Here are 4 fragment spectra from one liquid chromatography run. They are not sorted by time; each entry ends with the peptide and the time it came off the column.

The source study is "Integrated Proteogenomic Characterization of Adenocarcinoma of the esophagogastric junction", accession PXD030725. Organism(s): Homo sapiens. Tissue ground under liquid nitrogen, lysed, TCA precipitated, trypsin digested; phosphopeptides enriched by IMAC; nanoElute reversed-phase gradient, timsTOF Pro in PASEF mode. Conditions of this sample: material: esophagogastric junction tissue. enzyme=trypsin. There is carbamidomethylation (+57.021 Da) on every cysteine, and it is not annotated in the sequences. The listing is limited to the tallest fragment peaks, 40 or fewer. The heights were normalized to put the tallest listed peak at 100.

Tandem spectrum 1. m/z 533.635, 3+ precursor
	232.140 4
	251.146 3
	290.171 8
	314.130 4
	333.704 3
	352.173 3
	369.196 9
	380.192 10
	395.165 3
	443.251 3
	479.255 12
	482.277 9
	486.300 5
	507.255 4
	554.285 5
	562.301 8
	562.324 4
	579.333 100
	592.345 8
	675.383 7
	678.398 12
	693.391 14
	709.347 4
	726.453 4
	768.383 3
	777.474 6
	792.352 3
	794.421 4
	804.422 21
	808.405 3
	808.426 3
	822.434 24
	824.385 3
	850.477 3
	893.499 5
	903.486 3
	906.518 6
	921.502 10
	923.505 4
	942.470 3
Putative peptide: LHEVLTEVVPIHGR (99%)
Peak annotations: 232.140 -> y2+, 251.146 -> b2+, 290.171 -> y5++, 352.173 -> y3-NH3+, 369.196 -> y3+, 380.192 -> b3+, 443.251 -> int. EVLT, 479.255 -> b4+, 482.277 -> y4+, 562.301 -> y5-NH3+, 579.333 -> y5+, 592.345 -> b5+, 675.383 -> b6-H2O+, 678.398 -> y6+, 693.391 -> b6+, 777.474 -> y7+, 804.422 -> b7-H2O+, 822.434 -> b7+, 903.486 -> b8-H2O+, 906.518 -> y8+, 921.502 -> b8+
Recorded at 39.9 min

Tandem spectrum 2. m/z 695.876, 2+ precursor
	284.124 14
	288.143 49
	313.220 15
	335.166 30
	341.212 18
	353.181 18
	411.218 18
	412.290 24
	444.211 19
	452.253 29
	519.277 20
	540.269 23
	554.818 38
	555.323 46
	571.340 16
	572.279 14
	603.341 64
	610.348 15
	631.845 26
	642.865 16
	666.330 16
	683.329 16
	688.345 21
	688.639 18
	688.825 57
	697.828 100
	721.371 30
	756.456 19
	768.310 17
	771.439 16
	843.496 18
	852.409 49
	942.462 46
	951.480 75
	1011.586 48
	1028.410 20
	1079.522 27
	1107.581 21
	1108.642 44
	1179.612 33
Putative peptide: VLAGVVMTTGTDVK (99%)
Peak annotations: 341.212 -> b4+, 519.277 -> y5+, 721.371 -> y7+, 771.439 -> b8+, 852.409 -> y8+, 951.480 -> y9+, 1107.581 -> y11+
Recorded at 43.8 min

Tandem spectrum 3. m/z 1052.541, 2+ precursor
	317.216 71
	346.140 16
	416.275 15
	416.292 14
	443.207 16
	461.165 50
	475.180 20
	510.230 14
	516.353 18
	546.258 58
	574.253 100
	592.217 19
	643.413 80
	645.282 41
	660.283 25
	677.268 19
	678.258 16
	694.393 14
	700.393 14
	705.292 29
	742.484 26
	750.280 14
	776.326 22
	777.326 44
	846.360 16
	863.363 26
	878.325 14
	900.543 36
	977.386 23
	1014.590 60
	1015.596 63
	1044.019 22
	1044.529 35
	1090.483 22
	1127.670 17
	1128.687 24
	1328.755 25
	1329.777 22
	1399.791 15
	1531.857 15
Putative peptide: VMDDIMASNLNSAVQVVGLK (99%)
Peak annotations: 317.216 -> y3+, 346.140 -> b3+, 416.292 -> y4+, 461.165 -> b4+, 475.180 -> int. MDDI, 546.258 -> a5+, 574.253 -> b5+, 643.413 -> y6+, 700.393 -> y14++, 705.292 -> b6+, 742.484 -> y7+, 776.326 -> b7+, 863.363 -> b8+, 900.543 -> y9+, 1014.590 -> y10+, 1015.596 -> y10+ 13C, 1044.019 -> prec-NH3++, 1044.529 -> prec-NH3++ 13C, 1090.483 -> b10+, 1127.670 -> y11+, 1328.755 -> y13+, 1399.791 -> y14+
Recorded at 77.2 min

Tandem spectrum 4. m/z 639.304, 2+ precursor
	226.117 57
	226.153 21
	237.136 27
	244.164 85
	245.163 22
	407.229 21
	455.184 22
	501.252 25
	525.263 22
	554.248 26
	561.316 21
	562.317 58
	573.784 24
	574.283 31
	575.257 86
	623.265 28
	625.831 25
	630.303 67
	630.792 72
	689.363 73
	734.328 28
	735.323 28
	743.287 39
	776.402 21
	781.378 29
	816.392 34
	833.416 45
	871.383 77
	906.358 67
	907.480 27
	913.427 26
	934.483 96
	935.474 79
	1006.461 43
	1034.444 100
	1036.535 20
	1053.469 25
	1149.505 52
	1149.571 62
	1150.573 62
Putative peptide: KPYCNAHYPK (99%)
Peak annotations: 226.153 -> b2+, 244.164 -> y2+, 407.229 -> y3+, 575.257 -> y9++, 630.303 -> prec-H2O++, 630.792 -> prec-NH3++, 734.328 -> b6+, 743.287 -> int. PYCNAH, 871.383 -> b7+, 1034.444 -> b8+, 1149.505 -> y9+
Recorded at 7.4 min